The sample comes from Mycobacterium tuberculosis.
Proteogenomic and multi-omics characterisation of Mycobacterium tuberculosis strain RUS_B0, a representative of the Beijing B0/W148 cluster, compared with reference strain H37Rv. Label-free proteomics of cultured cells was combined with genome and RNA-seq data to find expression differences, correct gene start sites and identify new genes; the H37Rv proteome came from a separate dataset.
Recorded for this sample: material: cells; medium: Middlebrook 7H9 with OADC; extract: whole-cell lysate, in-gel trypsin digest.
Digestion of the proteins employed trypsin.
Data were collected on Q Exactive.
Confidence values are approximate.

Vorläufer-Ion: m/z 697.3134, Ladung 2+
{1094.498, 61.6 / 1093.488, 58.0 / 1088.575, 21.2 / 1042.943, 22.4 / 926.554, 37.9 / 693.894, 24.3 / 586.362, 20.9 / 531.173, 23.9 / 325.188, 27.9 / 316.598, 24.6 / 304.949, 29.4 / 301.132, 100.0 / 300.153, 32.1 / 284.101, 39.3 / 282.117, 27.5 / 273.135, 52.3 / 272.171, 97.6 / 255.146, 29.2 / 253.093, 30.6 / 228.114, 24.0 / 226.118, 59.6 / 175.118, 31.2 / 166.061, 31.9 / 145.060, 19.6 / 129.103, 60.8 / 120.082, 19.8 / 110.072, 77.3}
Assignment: YHDDAIMFEPR
Match confidence: fairly confident
Molecular formula: C62H88N16O19S
Monoisotopic mass: 1392.6132 Da
Precursor error: -0.7 ppm
Backbone bonds with an ion: 3 of 10
From protein: Polyketide synthase Pks13 (pks13, I6X8D2)
Order taken from the database: Y1-H2, D3-E9
Peak assignments:
110.072 → immonium H
120.082 → immonium F
175.118 → y1
253.093 → internal HD
255.146 → y2-NH3
272.171 → y2
273.135 → a2
300.153 → internal DAI
301.132 → b2
1093.488 → y9
1094.498 → y9 iso1